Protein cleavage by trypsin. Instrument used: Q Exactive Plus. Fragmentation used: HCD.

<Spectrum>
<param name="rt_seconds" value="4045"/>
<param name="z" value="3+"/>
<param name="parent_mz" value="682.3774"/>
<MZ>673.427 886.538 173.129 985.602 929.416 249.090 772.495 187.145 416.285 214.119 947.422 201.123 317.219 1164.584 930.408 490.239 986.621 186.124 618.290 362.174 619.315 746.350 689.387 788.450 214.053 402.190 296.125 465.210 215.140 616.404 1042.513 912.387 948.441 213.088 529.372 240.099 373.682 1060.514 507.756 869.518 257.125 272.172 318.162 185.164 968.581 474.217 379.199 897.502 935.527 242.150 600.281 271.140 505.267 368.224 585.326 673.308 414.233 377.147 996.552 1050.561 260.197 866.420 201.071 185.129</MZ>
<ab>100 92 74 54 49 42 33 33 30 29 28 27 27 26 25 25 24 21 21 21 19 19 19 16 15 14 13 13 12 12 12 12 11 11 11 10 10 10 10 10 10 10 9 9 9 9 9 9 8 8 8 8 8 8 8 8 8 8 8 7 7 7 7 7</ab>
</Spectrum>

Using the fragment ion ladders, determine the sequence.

A neutral mass of 2044.110 Da follows from the precursor at m/z 682.3774 with charge 3+.

y series from the C-terminal end, starting value H2O + H+ (19.018):
y2 260.197: +241.179 = a gap that fits K + L/I (order open)
y3 317.219: +57.022 = G
y4 416.285: +99.066 = V
y5 529.372: +113.087 = L/I
y6 616.404: +87.032 = S
y7 673.427: +57.023 = G
y8 772.495: +99.068 = V
y9 886.538: +114.043 = N
y10 985.602: +99.064 = V
Subtracting the last y ion from MH+: 1059.52 = an unassigned stretch

b ladder (N-terminus first), start = proton (1.007):
b2 249.090: +248.083 = a gap that fits M(+15.99) + T (order open)
b3 362.174: +113.084 = L/I
b4 490.239: +128.065 = Q
b5 618.290: +128.051 = Q
b6 746.350: +128.060 = Q
b ion 947.422: +201.072 = a gap that fits N + S (order open)
b ion 1060.514: +113.092 = L/I

That gives <248.083>LQQQ<201.072>LVNVGSLVG<241.179>; these steps do not settle the rest. Mass does not tell L from I, so L stands for either.

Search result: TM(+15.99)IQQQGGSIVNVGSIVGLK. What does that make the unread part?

The gap of 248.083 is TM(+15.99), calculated 248.083.
The gap of 201.072 is GGS, calculated 201.075.
The gap of 241.179 is LK, calculated 241.179.
Peptide mass: 2044.099 Da (calculated).

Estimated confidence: 0.99
Identified fragments: SI-CO internal (173.129), VN-CO internal (186.124), SI internal (201.123), VN internal (214.119), IQ internal (242.150), b2 (249.090), QQ internal (257.125), y2 (260.197), NVG internal (271.140), y3 (317.219), b3 (362.174), SIVN internal (414.233), y4 (416.285), b4 (490.239), y5 (529.372), b5-H2O (600.281), y6 (616.404), b5 (618.290), y7 (673.427), b6 (746.350), y8 (772.495), y9-NH3 (869.518), y9 (886.538), b9-H2O (929.416), b9-NH3 (930.408), b9 (947.422), y10-NH3 (968.581), y10 (985.602), b10-H2O (1042.513), b10 (1060.514)